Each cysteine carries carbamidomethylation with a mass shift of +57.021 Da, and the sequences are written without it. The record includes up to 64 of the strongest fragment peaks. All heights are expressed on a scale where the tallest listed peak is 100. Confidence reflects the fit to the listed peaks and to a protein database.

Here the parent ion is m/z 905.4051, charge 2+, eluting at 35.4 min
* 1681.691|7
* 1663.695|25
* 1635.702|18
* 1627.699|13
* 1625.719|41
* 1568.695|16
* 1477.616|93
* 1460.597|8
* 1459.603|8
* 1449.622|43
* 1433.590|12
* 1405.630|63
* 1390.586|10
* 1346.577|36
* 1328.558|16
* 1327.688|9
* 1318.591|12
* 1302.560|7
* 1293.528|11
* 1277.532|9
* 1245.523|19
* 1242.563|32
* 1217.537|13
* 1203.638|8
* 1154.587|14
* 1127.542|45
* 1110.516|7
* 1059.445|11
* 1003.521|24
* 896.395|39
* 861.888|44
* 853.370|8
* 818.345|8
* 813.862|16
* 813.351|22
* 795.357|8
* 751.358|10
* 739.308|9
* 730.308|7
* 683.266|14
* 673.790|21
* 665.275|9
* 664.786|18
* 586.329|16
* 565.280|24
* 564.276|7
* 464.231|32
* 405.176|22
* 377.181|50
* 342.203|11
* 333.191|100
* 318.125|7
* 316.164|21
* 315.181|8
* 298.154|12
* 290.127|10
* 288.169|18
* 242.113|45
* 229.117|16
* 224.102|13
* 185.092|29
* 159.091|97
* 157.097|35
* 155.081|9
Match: SPGYYDGRYWTMWK (confident)
Modifications: none; Chemical formula: C86H112N20O22S; Precursor mass error: -1.3 ppm; Intensity explained: 81%; Cleavages seen: 12 of 13; Precursor neutral mass: 1808.796 Da; Order taken from the database: G7-R8
Peak assignments:
  155.081 int PG
  157.097 a2
  159.091 imm W
  185.092 b2
  224.102 b3-H2O
  242.113 b3
  315.181 y2-H2O
  316.164 y2-NH3
  318.125 int MW
  333.191 y2
  377.181 a4
  405.176 b4
  464.231 y3
  564.276 y8²⁺
  565.280 y4
  664.786 b11-H2O²⁺
  665.275 b11-NH3²⁺
  673.790 b11²⁺
  683.266 b6
  730.308 b12-H2O²⁺
  739.308 b12²⁺
  751.358 y5
  853.370 y13-NH3²⁺
  861.888 y13²⁺
  896.395 b8
  1059.445 b9
  1110.516 y8-NH3
  1127.542 y8
  1217.537 a10
  1242.563 y9
  1245.523 b10
  1328.558 b11-H2O
  1346.577 b11
  1405.630 y10
  1449.622 a12
  1459.603 b12-H2O
  1460.597 b12-NH3
  1477.616 b12
  1568.695 y11
  1625.719 y12
  1635.702 a13
  1663.695 b13

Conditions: The material is from Nicotiana benthamiana. The sample was digested using trypsin. The peptide ions were fragmented by HCD; the mass spectrometer was Q Exactive.